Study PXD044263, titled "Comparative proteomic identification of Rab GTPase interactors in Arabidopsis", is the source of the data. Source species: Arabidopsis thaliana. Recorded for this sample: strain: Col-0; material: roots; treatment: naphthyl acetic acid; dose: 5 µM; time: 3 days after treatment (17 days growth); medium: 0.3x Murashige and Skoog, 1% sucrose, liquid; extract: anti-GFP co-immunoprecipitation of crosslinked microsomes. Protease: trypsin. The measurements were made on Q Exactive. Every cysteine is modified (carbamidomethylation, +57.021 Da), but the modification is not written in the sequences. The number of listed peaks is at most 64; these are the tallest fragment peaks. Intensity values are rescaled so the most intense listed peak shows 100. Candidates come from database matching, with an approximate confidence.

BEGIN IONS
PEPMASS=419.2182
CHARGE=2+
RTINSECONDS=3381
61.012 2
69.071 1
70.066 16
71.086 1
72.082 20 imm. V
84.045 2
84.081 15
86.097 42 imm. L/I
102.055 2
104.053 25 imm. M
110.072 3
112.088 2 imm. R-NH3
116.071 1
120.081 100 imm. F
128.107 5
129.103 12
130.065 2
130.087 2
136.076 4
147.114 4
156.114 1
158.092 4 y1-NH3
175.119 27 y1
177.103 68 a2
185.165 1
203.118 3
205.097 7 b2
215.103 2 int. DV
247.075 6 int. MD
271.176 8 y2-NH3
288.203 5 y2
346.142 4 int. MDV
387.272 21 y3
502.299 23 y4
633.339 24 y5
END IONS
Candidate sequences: {"GFMDVLR": "99%"}
Modified residues: none
Chemical formula: C37H60N10O10S
Theoretical neutral mass: 836.4215 Da
Mass error: +0.5 ppm
Explained intensity: 83%
Bond coverage: 5 of 6
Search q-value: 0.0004
Residues whose order the peaks leave open: G1-F2